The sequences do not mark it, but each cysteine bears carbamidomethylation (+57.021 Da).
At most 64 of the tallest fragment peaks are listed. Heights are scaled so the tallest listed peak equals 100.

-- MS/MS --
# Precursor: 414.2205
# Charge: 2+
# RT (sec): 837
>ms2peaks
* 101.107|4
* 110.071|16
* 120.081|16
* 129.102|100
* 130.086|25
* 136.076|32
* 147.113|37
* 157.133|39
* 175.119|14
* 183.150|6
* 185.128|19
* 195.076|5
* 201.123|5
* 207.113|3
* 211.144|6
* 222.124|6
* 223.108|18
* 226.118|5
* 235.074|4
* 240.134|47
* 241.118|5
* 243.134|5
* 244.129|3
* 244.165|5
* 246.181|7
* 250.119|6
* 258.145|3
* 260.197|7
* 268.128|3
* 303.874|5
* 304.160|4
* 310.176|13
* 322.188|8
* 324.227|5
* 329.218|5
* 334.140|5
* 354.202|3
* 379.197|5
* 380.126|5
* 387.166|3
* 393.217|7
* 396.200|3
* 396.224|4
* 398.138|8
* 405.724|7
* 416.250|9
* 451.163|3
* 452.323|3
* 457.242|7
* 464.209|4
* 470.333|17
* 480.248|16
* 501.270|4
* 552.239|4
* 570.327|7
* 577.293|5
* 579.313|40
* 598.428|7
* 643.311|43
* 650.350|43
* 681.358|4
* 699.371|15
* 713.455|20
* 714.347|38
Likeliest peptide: IAYSM[Oxidation]VK (very strong)
Mods: oxidation on M5 | Elemental formula: C37H62N8O11S | Calculated mass: 826.4259 Da | Share of listed intensity explained: 58% | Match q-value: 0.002 | From protein: Mitochondrial inner membrane m-AAA protease component paraplegin (SPG7, Q9UQ90) | Protein's organism: Homo sapiens | Residues whose order the peaks leave open: none
Labelled peaks: 101.11 imm(K) | 129.10 y(1)-H2O | 130.09 y(1)-NH3 | 136.08 imm(Y) | 147.11 y(1) | 157.13 a(2) | 185.13 b(2) | 246.18 y(2) | 329.22 y(3)-CH4SO | 334.14 int(SM[Oxidation]V) | 380.13 int(YSM[Oxidation]-H2O) | 393.22 y(3) | 398.14 int(YSM[Oxidation]) | 416.25 y(4)-CH4SO | 480.25 y(4) | 579.31 y(5)-CH4SO | 643.31 y(5) | 650.35 y(6)-CH4SO | 714.35 y(6)

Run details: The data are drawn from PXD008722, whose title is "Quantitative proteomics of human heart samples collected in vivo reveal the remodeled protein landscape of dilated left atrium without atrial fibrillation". In terms of species, the sample is from Homo sapiens. Recorded for this sample: material: right atrium biopsy; clinical group: mitral valve regurgitation; fraction: 7. Enzyme used for proteolysis: trypsin. Fragmentation was carried out by HCD, with Q Exactive as the instrument.